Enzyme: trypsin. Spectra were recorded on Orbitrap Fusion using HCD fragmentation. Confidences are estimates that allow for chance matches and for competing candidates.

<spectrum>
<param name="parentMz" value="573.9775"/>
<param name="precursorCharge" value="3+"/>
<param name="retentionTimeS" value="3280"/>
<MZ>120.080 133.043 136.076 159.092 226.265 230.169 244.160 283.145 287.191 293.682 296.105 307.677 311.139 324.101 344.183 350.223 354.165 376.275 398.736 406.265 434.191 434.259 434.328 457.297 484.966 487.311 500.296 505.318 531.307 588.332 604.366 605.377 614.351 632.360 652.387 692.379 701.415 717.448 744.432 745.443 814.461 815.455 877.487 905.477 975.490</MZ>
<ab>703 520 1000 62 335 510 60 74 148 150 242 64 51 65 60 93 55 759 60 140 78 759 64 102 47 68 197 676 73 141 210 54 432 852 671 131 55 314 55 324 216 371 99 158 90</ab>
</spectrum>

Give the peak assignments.
376.275 y1 +K(tmt), 505.318 y2 +E, 652.387 y3 +F, 815.455 y4 +Y, 287.191 b1 +(tmt)-G, 434.259 b2 +F, 531.307 b3 +P, 632.360 b4 +T, 745.443 b5 +I, 905.477 b6 +C(cam), 487.311 y2-H2O, 244.160 y2-H2O(2+), 614.351 b4-H2O, 406.265 a2, 604.366 a4, 717.448 a5, 283.145 int YF-CO, 296.105 int C(cam)Y-CO, 311.139 int YF, 324.101 int C(cam)Y, 120.080 imm. F, 133.043 imm. C(cam), 136.076 imm. Y, 230.169 cleaved tag

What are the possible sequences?
(tmt)-GFPTIC(cam)YFEK(tmt), probability 0.99

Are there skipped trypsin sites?
Missed sites: 0.

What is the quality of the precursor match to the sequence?
theoretical_mz=573.9775; error=-0.1 ppm.

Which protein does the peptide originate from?
Protein disulfide-isomerase A5 (PDIA5, Q14554), residues 226 to 235.